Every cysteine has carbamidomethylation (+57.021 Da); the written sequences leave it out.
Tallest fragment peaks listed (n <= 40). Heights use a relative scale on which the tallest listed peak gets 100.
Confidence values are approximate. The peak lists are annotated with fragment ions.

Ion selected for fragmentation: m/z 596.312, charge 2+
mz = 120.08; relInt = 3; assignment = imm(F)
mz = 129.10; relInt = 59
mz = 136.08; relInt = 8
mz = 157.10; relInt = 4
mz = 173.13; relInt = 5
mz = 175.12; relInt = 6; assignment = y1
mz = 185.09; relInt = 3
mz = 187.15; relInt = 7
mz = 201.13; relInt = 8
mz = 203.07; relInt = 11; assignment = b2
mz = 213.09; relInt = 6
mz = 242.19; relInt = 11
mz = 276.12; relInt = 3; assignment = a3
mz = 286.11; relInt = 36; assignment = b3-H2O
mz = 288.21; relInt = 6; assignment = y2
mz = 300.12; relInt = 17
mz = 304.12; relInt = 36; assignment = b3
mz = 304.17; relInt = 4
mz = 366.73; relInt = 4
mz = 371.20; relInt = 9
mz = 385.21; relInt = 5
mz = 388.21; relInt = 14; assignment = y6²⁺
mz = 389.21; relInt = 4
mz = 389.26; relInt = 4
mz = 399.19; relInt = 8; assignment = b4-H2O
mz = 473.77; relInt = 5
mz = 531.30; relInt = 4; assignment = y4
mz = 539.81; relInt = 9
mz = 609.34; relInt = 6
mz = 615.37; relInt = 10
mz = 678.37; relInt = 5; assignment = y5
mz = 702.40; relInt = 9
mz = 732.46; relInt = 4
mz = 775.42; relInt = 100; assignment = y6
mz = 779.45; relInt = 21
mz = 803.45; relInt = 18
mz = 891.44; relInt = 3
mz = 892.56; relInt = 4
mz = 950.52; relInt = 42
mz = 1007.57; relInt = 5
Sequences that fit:
- SDTIPFNEIR (99%)
Chemical formula: C52H82N14O18
Monoisotopic mass: 1190.5932 Da
Share of listed intensity explained: 44%
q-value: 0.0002
Species: Carnobacterium divergens
Order taken from the database: S1-D2, N7-E8

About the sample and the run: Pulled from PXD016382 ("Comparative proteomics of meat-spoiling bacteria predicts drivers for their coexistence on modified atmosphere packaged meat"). Sample details: material: bacterial cells; medium: meat simulation medium; time: exponential growth phase. The protease here was trypsin. Spectra were recorded on Q Exactive HF-X using HCD fragmentation.